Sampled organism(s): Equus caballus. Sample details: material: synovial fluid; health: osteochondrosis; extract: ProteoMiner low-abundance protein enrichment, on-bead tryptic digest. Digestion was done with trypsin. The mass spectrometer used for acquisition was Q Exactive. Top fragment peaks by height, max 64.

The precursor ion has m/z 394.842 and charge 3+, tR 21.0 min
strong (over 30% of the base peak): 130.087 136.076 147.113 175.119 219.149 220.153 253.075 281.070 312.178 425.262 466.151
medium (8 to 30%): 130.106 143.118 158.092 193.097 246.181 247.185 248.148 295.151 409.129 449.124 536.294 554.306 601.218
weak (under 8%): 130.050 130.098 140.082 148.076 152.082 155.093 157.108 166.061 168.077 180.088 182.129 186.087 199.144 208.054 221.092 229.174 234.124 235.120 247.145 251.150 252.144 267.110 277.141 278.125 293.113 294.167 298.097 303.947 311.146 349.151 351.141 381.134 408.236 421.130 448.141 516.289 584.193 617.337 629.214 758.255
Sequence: C[Pyro-carbamidomethyl]HQGYELHR (leaning, 75%)
Measured neutral mass: 1181.504 Da
Fragment annotation: 136.076 is immonium Y, 157.108 is y1-H2O, 158.092 is y1-NH3, 175.119 is y1, 186.087 is QG internal, 193.097 is GY-CO internal, 221.092 is GY internal, 251.150 is LH internal, 253.075 is a2, 281.070 is b2, 293.113 is YE internal, 294.167 is y2-H2O, 295.151 is y2-NH3, 312.178 is y2, 349.151 is QGY internal, 381.134 is a3, 408.236 is y3-NH3, 409.129 is b3, 425.262 is y3, 448.141 is b4-H2O, 449.124 is b4-NH3, 466.151 is b4, 536.294 is y4-H2O, 554.306 is y4, 601.218 is a5, 629.214 is b5, 758.255 is b6